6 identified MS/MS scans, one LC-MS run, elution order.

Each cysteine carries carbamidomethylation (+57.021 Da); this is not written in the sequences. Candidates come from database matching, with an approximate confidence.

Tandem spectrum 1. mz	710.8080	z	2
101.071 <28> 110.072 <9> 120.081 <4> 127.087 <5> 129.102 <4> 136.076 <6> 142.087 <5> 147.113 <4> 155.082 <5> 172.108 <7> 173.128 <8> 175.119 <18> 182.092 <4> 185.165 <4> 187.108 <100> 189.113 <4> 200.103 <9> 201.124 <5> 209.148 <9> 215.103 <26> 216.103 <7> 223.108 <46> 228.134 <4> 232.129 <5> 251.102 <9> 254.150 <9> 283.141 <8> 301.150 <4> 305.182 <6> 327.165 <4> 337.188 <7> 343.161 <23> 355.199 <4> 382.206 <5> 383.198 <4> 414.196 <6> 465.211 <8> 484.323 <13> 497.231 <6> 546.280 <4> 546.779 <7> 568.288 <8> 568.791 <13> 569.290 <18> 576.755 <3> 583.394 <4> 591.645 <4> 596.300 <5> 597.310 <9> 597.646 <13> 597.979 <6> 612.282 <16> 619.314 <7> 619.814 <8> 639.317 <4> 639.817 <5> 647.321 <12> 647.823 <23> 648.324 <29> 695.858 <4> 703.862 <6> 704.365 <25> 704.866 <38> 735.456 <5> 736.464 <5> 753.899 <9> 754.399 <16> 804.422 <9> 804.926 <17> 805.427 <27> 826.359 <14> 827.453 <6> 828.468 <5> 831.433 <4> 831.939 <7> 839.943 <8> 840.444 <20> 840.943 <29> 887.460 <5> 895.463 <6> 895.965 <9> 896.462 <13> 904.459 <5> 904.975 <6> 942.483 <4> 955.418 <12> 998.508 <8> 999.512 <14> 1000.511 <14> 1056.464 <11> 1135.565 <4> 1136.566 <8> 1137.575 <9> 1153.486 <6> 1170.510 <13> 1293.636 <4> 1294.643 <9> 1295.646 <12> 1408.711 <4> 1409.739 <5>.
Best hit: SYNTEDVFCSAK
ID confidence: 0.90
Molecular formula: C60H89N15O23S; Mass error: +2.7 ppm; Bond coverage: 7 of 11; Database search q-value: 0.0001; Observed mass: 1419.601 Da
Matched peaks: 147.113 (y1 +K), 305.182 (y3 +SA), 465.211 (y4 +C), 612.282 (y5 +F), 955.418 (y8 +EDV), 1056.464 (y9 +T), 1170.510 (y10 +N), 251.102 (b2 +SY), 129.102 (y1-H2O), 201.124 (y2-NH3), 1153.486 (y10-NH3), 576.755 (y10-H2O^2), 223.108 (a2), 120.081 (imm F), 136.076 (imm Y)

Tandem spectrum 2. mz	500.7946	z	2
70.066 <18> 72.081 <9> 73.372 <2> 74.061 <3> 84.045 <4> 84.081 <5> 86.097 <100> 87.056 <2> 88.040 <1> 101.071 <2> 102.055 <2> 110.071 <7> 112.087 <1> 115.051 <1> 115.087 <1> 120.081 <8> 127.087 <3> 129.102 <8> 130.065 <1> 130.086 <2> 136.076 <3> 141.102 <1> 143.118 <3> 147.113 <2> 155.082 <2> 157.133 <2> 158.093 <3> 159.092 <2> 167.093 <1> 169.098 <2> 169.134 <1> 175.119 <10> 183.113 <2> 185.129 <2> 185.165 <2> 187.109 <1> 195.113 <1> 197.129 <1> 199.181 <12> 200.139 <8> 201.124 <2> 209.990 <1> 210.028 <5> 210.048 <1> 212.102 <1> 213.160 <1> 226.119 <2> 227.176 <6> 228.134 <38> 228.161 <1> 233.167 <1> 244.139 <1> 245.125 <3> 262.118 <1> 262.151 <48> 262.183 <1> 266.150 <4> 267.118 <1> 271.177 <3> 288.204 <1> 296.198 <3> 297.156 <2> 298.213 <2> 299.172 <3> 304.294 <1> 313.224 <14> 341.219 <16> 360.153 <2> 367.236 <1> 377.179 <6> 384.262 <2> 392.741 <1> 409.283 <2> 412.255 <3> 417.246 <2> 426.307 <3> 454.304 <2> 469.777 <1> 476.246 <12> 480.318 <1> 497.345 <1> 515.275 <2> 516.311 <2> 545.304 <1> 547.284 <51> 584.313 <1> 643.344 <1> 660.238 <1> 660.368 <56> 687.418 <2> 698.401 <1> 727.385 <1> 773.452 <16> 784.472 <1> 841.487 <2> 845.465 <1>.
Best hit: GGIILAVDSR
ID confidence: 0.99
Molecular formula: C43H77N13O14; Mass error: +3.3 ppm; Bond coverage: 8 of 9; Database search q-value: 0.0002; Observed mass: 999.575 Da
Matched peaks: 175.119 (y1 +R), 262.151 (y2 +S), 377.179 (y3 +D), 476.246 (y4 +V), 547.284 (y5 +A), 660.368 (y6 +L), 773.452 (y7 +I), 115.051 (b2 +GG), 228.134 (b3 +I), 341.219 (b4 +I), 454.304 (b5 +L), 158.093 (y1-NH3), 244.139 (y2-H2O), 245.125 (y2-NH3), 360.153 (y3-NH3), 643.344 (y6-NH3), 87.056 (a2), 200.139 (a3), 313.224 (a4), 426.307 (a5), 157.133 (internal LA-CO), 185.129 (internal LA), 199.181 (internal II-CO), 227.176 (internal II), 298.213 (internal ILA), 72.081 (imm V), 86.097 (imm L/I), 88.040 (imm D), 112.087 (imm R-NH3)

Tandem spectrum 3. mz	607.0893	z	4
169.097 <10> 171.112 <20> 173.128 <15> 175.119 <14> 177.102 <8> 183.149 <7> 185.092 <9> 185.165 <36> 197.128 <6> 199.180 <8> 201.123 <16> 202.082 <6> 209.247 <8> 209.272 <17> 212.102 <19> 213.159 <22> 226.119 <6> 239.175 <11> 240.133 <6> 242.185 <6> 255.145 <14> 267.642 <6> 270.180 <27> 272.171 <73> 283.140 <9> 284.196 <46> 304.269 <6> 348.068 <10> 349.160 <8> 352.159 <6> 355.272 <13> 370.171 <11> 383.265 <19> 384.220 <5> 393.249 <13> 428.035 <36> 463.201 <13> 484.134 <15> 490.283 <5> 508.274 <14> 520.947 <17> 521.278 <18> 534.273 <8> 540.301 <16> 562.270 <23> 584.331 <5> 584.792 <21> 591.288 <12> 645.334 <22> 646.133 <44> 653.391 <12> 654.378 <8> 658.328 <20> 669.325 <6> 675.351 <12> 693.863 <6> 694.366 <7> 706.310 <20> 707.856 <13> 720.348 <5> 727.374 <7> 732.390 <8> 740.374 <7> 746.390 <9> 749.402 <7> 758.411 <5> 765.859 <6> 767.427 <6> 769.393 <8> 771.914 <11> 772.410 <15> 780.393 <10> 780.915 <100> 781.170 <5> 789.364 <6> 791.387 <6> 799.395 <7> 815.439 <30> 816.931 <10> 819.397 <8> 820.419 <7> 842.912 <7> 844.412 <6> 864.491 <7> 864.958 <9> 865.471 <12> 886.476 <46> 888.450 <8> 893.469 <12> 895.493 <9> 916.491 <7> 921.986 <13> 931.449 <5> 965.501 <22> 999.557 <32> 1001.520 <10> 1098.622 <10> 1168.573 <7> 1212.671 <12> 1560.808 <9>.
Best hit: IGIVLSGGPAPGGHNVIAGLHDFVK
ID confidence: 0.99
Molecular formula: C111H177N31O30; Mass error: +0.1 ppm; Bond coverage: 18 of 24; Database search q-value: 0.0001; Observed mass: 2424.328 Da
Matched peaks: 393.249 (y3 +FVK), 197.128 (y3^2), 508.274 (y4 +D), 645.334 (y5 +H), 758.411 (y6 +L), 815.439 (y7 +G), 886.476 (y8 +A), 999.557 (y9 +I), 1098.622 (y10 +V), 1212.671 (y11 +N), 732.390 (y14^2 +GGH), 780.915 (y15^2 +P), 520.947 (y15^3), 864.958 (y17^2 +PA), 893.469 (y18^2 +G), 921.986 (y19^2 +G), 965.501 (y20^2 +S), 171.112 (b2 +IG), 284.196 (b3 +I), 383.265 (b4 +V), 771.914 (y15-H2O^2), 772.410 (y15-NH3^2), 355.272 (a4), 202.082 (internal SGG), 212.102 (internal GGP), 226.119 (internal GPA), 270.180 (internal GIV), 283.140 (internal GGPA), 349.160 (internal PGGH), 463.201 (internal PGGHN), 562.270 (internal PGGHNV), 521.278 (y15^3 M+1)

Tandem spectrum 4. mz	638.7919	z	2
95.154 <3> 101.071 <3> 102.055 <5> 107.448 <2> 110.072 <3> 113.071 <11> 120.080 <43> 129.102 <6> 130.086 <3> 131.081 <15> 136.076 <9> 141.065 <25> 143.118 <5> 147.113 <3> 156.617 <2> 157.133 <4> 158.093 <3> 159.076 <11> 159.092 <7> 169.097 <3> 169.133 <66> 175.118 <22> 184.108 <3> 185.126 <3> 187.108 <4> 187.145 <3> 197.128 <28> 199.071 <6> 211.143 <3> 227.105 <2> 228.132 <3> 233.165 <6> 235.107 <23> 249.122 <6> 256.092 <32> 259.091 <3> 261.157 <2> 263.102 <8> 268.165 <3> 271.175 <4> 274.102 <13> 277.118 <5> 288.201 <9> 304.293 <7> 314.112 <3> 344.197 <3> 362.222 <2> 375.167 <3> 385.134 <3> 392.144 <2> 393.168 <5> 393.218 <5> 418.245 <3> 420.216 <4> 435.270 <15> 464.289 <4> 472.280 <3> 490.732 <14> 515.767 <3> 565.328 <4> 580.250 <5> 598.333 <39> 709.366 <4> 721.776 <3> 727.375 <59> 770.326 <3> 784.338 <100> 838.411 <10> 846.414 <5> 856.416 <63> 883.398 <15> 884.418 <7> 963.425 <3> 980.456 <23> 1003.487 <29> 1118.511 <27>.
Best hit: GTDFEEYFLR
ID confidence: 0.90
Molecular formula: C59H81N13O19; Mass error: -6.2 ppm; Bond coverage: 8 of 9; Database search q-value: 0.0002; Observed mass: 1275.569 Da
Matched peaks: 175.118 (y1 +R), 288.201 (y2 +L), 435.270 (y3 +F), 598.333 (y4 +Y), 727.375 (y5 +E), 856.416 (y6 +E), 1003.487 (y7 +F), 1118.511 (y8 +D), 159.076 (b2 +GT), 274.102 (b3 +D), 158.093 (y1-NH3), 271.175 (y2-NH3), 418.245 (y3-NH3), 709.366 (y5-H2O), 838.411 (y6-H2O), 141.065 (b2-H2O), 256.092 (b3-H2O), 131.081 (a2), 233.165 (internal FL-CO), 235.107 (internal DF-CO), 249.122 (internal FE-CO), 259.091 (internal EE), 261.157 (internal FL), 263.102 (internal DF), 277.118 (internal FE), 392.144 (internal DFE), 102.055 (imm E), 120.080 (imm F), 136.076 (imm Y)

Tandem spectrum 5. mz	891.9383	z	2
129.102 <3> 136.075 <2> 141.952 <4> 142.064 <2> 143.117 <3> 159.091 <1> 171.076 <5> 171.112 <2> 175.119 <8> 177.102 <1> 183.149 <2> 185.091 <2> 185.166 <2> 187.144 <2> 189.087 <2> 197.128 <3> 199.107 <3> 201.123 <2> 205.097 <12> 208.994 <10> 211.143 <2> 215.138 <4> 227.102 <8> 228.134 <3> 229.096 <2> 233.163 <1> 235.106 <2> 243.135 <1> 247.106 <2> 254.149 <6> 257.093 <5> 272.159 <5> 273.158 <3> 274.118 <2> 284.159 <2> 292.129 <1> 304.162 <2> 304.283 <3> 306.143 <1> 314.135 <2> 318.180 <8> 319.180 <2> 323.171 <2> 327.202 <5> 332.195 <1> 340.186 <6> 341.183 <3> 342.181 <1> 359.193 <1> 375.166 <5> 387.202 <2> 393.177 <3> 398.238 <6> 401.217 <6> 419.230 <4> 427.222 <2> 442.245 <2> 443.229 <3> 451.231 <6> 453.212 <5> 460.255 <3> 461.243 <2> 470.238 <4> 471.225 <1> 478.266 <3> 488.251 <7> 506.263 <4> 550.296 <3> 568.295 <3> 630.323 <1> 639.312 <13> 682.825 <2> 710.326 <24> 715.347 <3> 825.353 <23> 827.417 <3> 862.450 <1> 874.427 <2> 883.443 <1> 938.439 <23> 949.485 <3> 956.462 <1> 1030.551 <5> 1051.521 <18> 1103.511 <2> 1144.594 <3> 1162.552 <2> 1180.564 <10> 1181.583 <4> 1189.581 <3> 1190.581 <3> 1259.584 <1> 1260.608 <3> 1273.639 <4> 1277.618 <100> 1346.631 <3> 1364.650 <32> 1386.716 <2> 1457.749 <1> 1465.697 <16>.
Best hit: FGLTSPELLDCVFER
ID confidence: 0.99
Molecular formula: C80H123N19O25S; Mass error: -2.1 ppm; Bond coverage: 13 of 14; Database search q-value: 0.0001; Observed mass: 1781.862 Da
Matched peaks: 175.119 (y1 +R), 304.162 (y2 +E), 451.231 (y3 +F), 550.296 (y4 +V), 710.326 (y5 +C), 825.353 (y6 +D), 938.439 (y7 +L), 1051.521 (y8 +L), 1180.564 (y9 +E), 1277.618 (y10 +P), 639.312 (y10^2), 1364.650 (y11 +S), 682.825 (y11^2), 1465.697 (y12 +T), 205.097 (b2 +FG), 318.180 (b3 +L), 419.230 (b4 +T), 506.263 (b5 +S), 1162.552 (y9-H2O), 1346.631 (y11-H2O), 401.217 (b4-H2O), 488.251 (b5-H2O), 177.102 (a2), 478.266 (a5), 143.117 (internal GL-CO), 171.076 (internal TS-H2O), 171.112 (internal GL), 185.091 (internal SP), 187.144 (internal LT-CO), 189.087 (internal TS), 197.128 (internal LT-H2O), 199.107 (internal PE-CO), 215.138 (internal LT), 227.102 (internal PE), 243.135 (internal EL), 254.149 (internal GLT-H2O), 272.159 (internal GLT), 314.135 (internal SPE), 340.186 (internal PEL), 359.193 (internal GLTS), 568.295 (internal PELLD)

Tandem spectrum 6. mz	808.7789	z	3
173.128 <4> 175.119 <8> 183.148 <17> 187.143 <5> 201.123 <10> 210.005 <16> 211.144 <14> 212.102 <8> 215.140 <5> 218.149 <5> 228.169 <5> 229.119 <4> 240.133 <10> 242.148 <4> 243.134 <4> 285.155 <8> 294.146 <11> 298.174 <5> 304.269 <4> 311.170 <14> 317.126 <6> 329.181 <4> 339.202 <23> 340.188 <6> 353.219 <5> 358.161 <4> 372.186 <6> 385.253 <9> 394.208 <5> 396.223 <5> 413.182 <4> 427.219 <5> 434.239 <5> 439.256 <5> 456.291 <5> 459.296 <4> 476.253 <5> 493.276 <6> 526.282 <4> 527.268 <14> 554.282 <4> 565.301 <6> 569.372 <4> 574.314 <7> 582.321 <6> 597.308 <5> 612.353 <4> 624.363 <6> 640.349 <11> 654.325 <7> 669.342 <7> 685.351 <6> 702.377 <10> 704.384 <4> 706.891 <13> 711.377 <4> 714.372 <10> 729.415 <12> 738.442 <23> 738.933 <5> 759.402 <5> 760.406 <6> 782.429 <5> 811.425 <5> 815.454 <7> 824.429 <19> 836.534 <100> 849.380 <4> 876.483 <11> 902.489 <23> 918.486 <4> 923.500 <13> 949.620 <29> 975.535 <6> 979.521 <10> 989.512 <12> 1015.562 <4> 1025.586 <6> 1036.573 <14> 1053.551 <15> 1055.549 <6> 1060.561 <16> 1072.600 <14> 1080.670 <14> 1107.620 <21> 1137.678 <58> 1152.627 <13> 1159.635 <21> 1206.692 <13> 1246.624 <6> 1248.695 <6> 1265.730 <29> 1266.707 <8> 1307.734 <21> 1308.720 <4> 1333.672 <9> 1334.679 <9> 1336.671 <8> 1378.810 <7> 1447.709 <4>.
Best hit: SKGNVIDPLEVISGISLQDLQAK
ID confidence: 0.99
Molecular formula: C106H182N28O36; Mass error: -5.1 ppm; Bond coverage: 13 of 22; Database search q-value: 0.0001; Observed mass: 2423.315 Da
Matched peaks: 218.149 (y2 +AK), 459.296 (y4 +LQ), 574.314 (y5 +D), 702.377 (y6 +Q), 815.454 (y7 +L), 902.489 (y8 +S), 1015.562 (y9 +I), 1072.600 (y10 +G), 1159.635 (y11 +S), 714.372 (b7), 811.425 (b8 +P), 1053.551 (b10 +LE), 1152.627 (b11 +V), 1265.730 (b12 +I), 201.123 (y2-NH3), 329.181 (y3-NH3), 685.351 (y6-NH3), 1055.549 (y10-NH3), 582.321 (b6-NH3), 1248.695 (b12-NH3), 624.363 (b12-H2O^2), 439.256 (internal IDPL)

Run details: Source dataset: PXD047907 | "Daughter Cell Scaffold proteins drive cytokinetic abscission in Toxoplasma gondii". Sampled organism(s): Toxoplasma gondii GT1. The study characterises Daughter Cell Scaffold proteins (DCS1, DCS2, PP2A-B2/DCS3) needed for cytokinetic abscission in Toxoplasma gondii tachyzoites. HA-tagged auxin-degradable strains and the parental Tir1 strain were used in anti-HA co-immunoprecipitations, with input and bound fractions analysed by mass spectrometry to find interacting partners. Sample conditions: material: tachyzoites. Protease for the digest: trypsin. For these measurements the instrument was Q Exactive.